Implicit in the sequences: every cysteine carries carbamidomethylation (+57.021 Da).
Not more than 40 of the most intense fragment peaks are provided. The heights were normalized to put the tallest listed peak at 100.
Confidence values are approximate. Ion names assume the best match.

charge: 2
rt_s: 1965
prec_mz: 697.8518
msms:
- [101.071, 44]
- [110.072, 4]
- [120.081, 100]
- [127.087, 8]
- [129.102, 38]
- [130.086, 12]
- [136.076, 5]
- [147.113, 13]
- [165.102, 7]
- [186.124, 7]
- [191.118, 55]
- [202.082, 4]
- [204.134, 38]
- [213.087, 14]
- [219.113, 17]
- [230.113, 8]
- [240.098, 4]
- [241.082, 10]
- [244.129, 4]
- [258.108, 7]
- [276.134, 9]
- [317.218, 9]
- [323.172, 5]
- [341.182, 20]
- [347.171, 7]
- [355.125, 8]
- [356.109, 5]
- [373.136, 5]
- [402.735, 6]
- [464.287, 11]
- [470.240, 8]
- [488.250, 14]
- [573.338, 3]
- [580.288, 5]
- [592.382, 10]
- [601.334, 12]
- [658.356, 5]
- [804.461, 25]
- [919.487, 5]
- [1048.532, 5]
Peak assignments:
- y1 +K, 147.113
- y2 +G, 204.134
- y3 +L, 317.218
- y4 +F, 464.287
- y5 +K, 592.382
- y7 +PD, 804.461
- y7^2, 402.735
- y8 +D, 919.487
- y9 +E, 1048.532
- b2 +AF, 219.113
- b3 +Q, 347.171
- y1-18, 129.102
- y1-17, 130.086
- y2-18, 186.124
- y10-17^2, 580.288
- a2, 191.118
- DP internal, 213.087
- QE-28 internal, 230.113
- QE-18 internal, 240.098
- DK internal, 244.129
- QE internal, 258.108
- FQ internal, 276.134
- PDK internal, 341.182
- QED-18 internal, 355.125
- QED internal, 373.136
- PDKF internal, 488.250
- PDKFL internal, 601.334
- PDKFLG internal, 658.356
- imm Q, 101.071
- imm F, 120.081
Best match: AFQEDPDKFLGK (99%)
Mods: none
Calculated mass: 1393.6878 Da
Residues the ladder does not order: A1-F2, P6-D7

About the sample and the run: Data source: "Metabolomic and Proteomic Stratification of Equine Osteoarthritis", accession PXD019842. Organism: Equus caballus. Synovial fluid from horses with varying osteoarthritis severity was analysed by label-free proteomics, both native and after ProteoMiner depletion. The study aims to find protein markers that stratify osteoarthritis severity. Sample conditions: material: synovial fluid; extract: native (no depletion). Peptides were produced with trypsin as the protease. Source instrument: Q Exactive.